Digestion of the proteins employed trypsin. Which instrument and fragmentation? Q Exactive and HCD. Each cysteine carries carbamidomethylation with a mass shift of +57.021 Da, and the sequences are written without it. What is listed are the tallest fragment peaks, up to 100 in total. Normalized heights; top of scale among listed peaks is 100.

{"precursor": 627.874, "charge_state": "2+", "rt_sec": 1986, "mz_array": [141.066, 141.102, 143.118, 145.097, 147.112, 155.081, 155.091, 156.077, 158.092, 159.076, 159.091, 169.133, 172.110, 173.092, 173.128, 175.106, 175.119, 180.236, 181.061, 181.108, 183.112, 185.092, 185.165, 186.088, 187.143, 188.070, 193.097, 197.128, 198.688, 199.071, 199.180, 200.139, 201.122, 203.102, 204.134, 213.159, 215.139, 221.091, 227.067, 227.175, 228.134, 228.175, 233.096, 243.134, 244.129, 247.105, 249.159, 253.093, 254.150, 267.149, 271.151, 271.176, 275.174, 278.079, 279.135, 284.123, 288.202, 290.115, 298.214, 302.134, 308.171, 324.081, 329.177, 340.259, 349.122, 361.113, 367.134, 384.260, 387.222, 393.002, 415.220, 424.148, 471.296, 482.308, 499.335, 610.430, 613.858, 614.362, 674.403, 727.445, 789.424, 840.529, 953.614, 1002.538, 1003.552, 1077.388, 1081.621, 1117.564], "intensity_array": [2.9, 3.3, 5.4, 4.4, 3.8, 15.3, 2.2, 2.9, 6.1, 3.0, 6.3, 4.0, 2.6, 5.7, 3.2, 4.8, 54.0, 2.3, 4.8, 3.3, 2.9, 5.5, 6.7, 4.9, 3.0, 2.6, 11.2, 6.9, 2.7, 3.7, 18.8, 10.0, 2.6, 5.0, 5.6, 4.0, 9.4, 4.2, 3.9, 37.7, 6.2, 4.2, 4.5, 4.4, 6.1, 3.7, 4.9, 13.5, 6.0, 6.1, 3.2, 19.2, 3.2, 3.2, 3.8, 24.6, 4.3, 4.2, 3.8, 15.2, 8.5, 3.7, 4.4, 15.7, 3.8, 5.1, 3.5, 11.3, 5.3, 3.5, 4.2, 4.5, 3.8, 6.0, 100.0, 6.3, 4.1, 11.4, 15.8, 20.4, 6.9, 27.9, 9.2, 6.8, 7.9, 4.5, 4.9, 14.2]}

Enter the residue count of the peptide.
The peptide is 11 residues long.

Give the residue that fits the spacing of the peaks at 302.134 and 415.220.
The step is 113.086; leucine or isoleucine (L/I) has residue mass 113.084 and matches it.

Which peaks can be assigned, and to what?
175.119: y1, 499.335: y4, 614.362: y5, 727.445: y6, 840.529: y7, 953.614: y8, 173.092: b2, 302.134: b3, 415.220: b4, 158.092: y1-NH3, 482.308: y4-NH3, 155.081: b2-H2O, 284.123: b3-H2O, 145.097: a2, 387.222: a4, 169.133: internal PV-CO, 197.128: internal PV, 199.180: internal IL-CO, 215.139: internal EI-CO, 227.175: internal IL, 243.134: internal EI, 340.259: internal ILL

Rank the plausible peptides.
ATEILLDPVKR
Match confidence: 99%
Likely interfering peptide: HDNVDLCIIR, 2+, precursor 627.82. Ions: 253.093: b2, 288.202: y2, 367.134: b3, 674.403: y5, 789.424: y6, 1002.538: y8, 1117.564: y9